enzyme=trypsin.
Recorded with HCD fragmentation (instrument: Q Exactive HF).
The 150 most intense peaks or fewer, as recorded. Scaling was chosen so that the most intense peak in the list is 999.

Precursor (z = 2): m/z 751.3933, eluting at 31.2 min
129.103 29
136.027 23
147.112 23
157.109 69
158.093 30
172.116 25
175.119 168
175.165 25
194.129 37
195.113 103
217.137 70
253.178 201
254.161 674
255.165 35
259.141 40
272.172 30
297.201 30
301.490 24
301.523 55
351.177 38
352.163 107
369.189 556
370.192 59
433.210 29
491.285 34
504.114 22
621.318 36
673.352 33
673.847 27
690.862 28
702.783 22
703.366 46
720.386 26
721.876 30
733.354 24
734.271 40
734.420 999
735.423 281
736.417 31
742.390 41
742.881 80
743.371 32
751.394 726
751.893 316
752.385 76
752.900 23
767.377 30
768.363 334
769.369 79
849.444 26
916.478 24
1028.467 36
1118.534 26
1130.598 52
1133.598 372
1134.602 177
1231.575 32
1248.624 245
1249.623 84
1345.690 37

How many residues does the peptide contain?
Length: 13 residues.

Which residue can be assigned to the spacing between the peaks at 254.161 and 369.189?
The step is 115.028; asparagine (N) with deamidation has residue mass 115.027 and matches it.

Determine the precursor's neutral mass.
1500.772 Da = 2 × (m/z − 1.00728).

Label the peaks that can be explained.
175.12 y1; 734.42 y6; 849.44 y7; 1133.60 y10; 1248.62 y11; 254.16 b2; 369.19 b3; 768.36 b7; 433.21 b8++; 157.11 y1-H2O; 158.09 y1-NH3; 259.14 y2-NH3; 351.18 b3-H2O; 352.16 b3-NH3; 742.39 parent-H2O++; 742.88 parent-NH3++; 751.39 parent++; 255.17 b2 isotope; 370.19 b3 isotope; 735.42 y6 isotope; 751.89 parent++ isotope; 769.37 b7 isotope; 1134.60 y10 isotope; 1249.62 y11 isotope

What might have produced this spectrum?
RPN[Deamidated]ANVDPYVVTR [high]

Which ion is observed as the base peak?
m/z 734.420 = y6; the last 6 residues (PYVVTR), charge 1+.

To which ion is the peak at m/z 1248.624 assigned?
It is y11 at m/z 1248.624: the last 11 residues (NANVDPYVVTR), charge 1+.

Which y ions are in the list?
y1, y6, y7, y10 and y11.